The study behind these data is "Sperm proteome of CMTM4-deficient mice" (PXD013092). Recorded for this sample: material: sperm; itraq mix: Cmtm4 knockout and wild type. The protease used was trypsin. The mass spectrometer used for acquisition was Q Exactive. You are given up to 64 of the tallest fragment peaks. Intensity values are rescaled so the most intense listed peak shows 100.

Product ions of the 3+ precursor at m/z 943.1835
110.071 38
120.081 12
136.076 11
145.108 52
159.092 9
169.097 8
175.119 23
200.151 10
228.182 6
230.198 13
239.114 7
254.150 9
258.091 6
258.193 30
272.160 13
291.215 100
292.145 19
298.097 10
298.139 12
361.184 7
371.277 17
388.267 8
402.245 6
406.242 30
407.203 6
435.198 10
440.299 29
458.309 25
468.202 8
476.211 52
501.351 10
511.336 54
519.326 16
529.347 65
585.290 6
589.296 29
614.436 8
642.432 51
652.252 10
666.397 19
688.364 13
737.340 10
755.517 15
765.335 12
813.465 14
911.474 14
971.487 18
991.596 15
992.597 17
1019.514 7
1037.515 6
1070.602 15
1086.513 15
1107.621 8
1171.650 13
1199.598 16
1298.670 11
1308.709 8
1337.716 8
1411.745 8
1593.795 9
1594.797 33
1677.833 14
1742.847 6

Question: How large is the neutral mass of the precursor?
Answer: The expression (m/z − 1.00728) × 3 evaluates to 2826.529 Da.

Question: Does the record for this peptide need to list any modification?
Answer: Yes. Reportable: an iTRAQ 4-plex tag on the N-terminus, carbamidomethylation on C11 and an iTRAQ 4-plex tag on K23.

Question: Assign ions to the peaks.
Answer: y1 291.215, b4 529.347, b4-H2O 511.336, cleaved tag 145.108, b5 642.432, H immonium 110.071, b1 258.193, y2 406.242, b3-H2O 440.299, b3 458.309, y4 666.397, b2 371.277, y3 519.326, b6 755.517, y8 1070.602, y5 813.465, a1 230.198, int(LSA) 272.160, y9 1171.650, F immonium 120.081, int(PAE) 298.139, int(PAEH) 435.198, a4 501.351, int(PAEHC[+57.0215]G) 652.252, int(HC[+57.0215]) 298.097, int(LSA-H2O) 254.150, y10 1308.709, int(HC[+57.0215]GI) 468.202, int(PA) 169.097, a5 614.436, int(HT) 239.114

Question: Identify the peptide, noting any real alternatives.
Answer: [+144.1021]-LLSALLPAEHC[+57.0215]GIHTGSLFFIDK[+144.1021] (high)

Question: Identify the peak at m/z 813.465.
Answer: The peak at m/z 813.465 is assigned to y5, which represents the last 5 residues (FFIDK), charge 1+.

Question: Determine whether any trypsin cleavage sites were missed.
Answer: Missed sites: 0.

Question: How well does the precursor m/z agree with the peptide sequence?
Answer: That is an error of -2.1 ppm, since the calculated m/z is 943.1855.